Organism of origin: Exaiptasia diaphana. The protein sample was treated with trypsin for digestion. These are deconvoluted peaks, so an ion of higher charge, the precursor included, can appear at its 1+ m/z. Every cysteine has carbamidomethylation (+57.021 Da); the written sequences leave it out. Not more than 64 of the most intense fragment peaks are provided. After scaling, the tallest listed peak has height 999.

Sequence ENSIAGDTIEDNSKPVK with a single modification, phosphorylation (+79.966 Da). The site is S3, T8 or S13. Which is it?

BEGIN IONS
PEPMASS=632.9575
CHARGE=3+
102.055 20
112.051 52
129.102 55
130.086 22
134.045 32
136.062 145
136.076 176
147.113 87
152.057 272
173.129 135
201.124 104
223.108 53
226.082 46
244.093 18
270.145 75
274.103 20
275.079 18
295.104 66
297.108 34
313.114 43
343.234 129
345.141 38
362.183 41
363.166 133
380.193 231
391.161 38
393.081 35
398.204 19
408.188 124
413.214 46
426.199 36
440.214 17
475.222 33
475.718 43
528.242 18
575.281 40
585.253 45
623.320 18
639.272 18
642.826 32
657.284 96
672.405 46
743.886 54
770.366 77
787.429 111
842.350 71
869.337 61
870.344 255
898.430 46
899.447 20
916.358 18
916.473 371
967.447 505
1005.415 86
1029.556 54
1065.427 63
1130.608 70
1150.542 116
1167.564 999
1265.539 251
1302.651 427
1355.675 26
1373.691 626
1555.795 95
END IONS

Result: site S3, ENS(+79.97)IAGDTIEDNSKPVK. Putting the modification on S3 matches y10 at 1130.608, y12 at 1302.651 and y13 at 1373.691; putting it on T8 does not. Putting the modification on S3 matches y8 at 916.473, y12 at 1302.651 and y13 at 1373.691; putting it on S13 does not.

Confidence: firm
Peak assignments: y1 at 147.113; y3 at 343.234; y6 at 672.405; y7 at 787.429; y8 at 916.473; y9 at 1029.556; y10 at 1130.608; y11 2+ at 623.320; y12 at 1302.651; y13 at 1373.691; y14 2+ at 743.886; b2 at 244.093; y1-H2O at 129.102; y1-NH3 at 130.086; y8-NH3 at 899.447; y12-H2O 2+ at 642.826; y13-H2O at 1355.675; y15-H3PO4 at 1555.795; b2-H2O at 226.082; b3-H3PO4 at 313.114; b3-H2O at 393.081; b4-H3PO4 at 426.199; a1 at 102.055; int GDT at 274.103; int AGDT at 345.141